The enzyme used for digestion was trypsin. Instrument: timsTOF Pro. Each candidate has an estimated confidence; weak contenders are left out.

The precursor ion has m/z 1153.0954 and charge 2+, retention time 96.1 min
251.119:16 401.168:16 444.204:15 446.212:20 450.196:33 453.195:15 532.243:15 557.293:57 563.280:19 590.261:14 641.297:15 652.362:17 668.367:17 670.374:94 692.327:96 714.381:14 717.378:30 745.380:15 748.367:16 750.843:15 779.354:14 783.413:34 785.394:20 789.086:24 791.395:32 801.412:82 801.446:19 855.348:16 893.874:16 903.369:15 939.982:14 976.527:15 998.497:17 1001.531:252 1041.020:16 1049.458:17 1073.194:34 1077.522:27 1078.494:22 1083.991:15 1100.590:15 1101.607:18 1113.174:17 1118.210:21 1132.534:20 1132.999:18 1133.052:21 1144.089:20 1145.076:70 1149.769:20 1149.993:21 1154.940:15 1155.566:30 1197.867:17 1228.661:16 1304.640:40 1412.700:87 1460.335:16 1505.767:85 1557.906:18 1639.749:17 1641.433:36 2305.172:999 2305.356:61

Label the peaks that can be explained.
450.196 → y4
557.293 → b6
563.280 → y5
652.362 → b7-18
670.374 → b7
692.327 → y6
783.413 → b8-18
791.395 → y7
801.412 → b8
1001.531 → y9
1077.522 → b10
1100.590 → y10
1144.089 → p-18^2
1228.661 → y11
1304.640 → b12
2305.172 → p

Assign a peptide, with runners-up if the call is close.
LLSDGALMFEQVPLVEIDGMK (confidence 0.99)

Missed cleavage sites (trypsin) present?
None.

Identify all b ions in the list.
b6, b7, b8, b10 and b12.

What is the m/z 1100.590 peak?
Ion: y10. m/z: 1100.590. Corresponds to the last 10 residues (VPLVEIDGMK), charge 1+.

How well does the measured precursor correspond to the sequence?
Calculated m/z 1153.0945 implies an error of +0.7 ppm.